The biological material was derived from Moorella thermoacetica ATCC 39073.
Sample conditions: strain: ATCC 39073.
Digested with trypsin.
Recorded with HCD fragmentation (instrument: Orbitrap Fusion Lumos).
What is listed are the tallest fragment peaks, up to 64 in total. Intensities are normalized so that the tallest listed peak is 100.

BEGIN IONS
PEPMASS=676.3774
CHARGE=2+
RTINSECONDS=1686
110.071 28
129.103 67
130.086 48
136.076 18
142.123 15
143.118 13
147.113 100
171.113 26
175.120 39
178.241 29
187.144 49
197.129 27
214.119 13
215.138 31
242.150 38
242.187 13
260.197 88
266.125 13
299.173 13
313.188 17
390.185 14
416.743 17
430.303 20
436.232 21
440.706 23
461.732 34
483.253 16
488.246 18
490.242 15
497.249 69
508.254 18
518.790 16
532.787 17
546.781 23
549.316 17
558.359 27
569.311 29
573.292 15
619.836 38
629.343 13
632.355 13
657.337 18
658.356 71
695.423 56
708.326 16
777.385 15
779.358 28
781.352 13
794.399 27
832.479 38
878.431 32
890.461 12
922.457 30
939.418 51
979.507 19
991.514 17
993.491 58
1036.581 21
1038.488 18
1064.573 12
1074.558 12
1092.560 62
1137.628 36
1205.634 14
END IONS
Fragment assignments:
  147.113 y1
  260.197 y2
  430.303 y4
  558.359 y5
  695.423 y6
  832.479 y7
  416.743 y7(2+)
  1036.581 y9
  518.790 y9(2+)
  1137.628 y10
  569.311 y10(2+)
  619.836 y11(2+)
  215.138 b2
  657.337 b6
  794.399 b7
  922.457 b8
  461.732 b8(2+)
  993.491 b9
  497.249 b9(2+)
  1092.560 b10
  546.781 b10(2+)
  1205.634 b11
  129.103 y1-H2O
  130.086 y1-NH3
  242.187 y2-H2O
  197.129 b2-H2O
  488.246 b9-H2O(2+)
  1074.558 b10-H2O
  187.144 a2
  629.343 a6
  143.118 int(AV-CO)
  171.113 int(AV)
  266.125 int(HQ)
  299.173 int(QAV)
  436.232 int(HQAV)
  110.071 H immonium
Interpretation: LTTGFHHQAVLK (0.99)
Calculated monoisotopic mass: 1350.7408 Da; Precursor mass error: -0.4 ppm; Share of listed intensity explained: 66%; Cleavages seen: 10 of 11; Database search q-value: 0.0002; Neutral mass: 1350.740 Da; Specificity: one end was not made by the enzyme; Order not shown by the fragments: G4-F5